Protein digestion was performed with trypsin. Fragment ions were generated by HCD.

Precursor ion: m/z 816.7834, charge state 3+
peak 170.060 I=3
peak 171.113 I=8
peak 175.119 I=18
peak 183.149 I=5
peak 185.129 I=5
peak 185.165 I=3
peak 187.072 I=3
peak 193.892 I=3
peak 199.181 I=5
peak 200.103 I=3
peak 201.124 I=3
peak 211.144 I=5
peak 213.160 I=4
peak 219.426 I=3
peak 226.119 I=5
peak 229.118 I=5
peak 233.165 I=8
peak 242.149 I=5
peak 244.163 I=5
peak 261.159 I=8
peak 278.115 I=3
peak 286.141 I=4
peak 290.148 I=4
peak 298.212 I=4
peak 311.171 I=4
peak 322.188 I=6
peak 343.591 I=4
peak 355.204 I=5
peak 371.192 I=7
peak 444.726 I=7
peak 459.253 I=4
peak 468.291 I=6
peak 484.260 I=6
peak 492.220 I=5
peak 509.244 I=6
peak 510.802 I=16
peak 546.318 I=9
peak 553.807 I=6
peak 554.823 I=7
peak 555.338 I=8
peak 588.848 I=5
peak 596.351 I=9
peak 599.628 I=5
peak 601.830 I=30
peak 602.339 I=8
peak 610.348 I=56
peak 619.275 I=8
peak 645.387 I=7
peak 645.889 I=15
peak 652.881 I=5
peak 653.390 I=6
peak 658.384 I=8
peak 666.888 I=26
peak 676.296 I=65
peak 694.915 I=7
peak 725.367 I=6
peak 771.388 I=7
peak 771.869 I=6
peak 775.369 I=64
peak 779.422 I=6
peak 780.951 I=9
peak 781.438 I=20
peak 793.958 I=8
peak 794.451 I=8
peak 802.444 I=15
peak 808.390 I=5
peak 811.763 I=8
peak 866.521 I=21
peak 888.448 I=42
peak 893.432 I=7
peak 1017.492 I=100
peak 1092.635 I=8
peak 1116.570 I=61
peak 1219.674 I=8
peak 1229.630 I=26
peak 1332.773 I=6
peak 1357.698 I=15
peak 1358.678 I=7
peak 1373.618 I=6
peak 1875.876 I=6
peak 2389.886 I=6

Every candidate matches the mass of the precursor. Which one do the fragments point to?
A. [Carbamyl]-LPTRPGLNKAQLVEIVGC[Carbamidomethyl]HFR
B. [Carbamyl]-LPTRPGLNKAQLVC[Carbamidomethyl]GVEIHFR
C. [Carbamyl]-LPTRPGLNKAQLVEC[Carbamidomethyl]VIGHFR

Answer: A

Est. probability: 0.98
Matched peaks:
| m/z | ion |
|---|---|
| 171.11 | GL internal |
| 175.12 | y1 |
| 185.17 | LV-28 internal |
| 200.10 | AQ internal |
| 201.12 | VE-28 internal |
| 213.16 | LV internal |
| 229.12 | VE internal |
| 242.15 | QL internal |
| 322.19 | y2 |
| 355.20 | b3 |
| 444.73 | y7^2 |
| 459.25 | y3 |
| 509.24 | y8^2 |
| 510.80 | b9^2 |
| 546.32 | b10^2 |
| 601.83 | b11-17^2 |
| 610.35 | b11^2 |
| 619.28 | y4 |
| 658.38 | b12-17^2 |
| 666.89 | b12^2 |
| 676.30 | y5 |
| 775.37 | y6 |
| 780.95 | b14^2 |
| 888.45 | y7 |
| 1017.49 | y8 |
| 1116.57 | y9 |
| 1219.67 | b11 |
| 1229.63 | y10 |
| 1332.77 | b12 |
| 1357.70 | y11 |